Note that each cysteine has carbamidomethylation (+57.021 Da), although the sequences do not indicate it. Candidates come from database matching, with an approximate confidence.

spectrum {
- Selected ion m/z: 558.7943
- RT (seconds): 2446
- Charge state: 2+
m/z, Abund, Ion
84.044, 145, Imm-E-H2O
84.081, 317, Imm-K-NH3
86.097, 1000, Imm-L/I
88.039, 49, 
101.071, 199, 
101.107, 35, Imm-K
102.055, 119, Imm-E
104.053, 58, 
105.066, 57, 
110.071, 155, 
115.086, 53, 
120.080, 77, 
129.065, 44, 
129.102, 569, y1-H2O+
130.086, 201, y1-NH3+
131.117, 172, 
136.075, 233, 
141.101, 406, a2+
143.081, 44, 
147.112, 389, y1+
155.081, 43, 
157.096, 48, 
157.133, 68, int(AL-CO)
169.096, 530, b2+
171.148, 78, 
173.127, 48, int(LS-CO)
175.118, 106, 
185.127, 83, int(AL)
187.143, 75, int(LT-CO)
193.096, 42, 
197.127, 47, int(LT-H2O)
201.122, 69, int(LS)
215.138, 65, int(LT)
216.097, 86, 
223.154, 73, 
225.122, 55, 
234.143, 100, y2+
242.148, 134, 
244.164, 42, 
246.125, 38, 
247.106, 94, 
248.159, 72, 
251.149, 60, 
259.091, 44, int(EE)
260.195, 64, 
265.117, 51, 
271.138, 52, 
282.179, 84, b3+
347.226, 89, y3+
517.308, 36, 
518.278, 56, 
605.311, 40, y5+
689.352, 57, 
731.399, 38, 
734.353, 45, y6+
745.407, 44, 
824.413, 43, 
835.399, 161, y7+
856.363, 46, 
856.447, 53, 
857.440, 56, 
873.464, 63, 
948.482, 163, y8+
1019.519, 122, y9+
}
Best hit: PALTEEELSK
Match confidence: 99%
Chemical formula: C48H81N11O19 | Calculated monoisotopic mass: 1115.5710 Da | Mass error: +2.7 ppm | Intensity explained: 64% | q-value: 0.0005 | Taxon: Sparus aurata | Residues whose order the peaks leave open: none

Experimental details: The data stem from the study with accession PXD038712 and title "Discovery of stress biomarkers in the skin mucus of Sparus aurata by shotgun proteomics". Organism(s): Sparus aurata. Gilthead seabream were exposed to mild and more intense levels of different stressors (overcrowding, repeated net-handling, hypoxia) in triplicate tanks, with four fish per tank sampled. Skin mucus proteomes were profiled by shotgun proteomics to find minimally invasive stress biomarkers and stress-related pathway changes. The sample: material: skin mucus; treatment: hypoxia. Protein digestion was performed with trypsin. The data come from Q Exactive.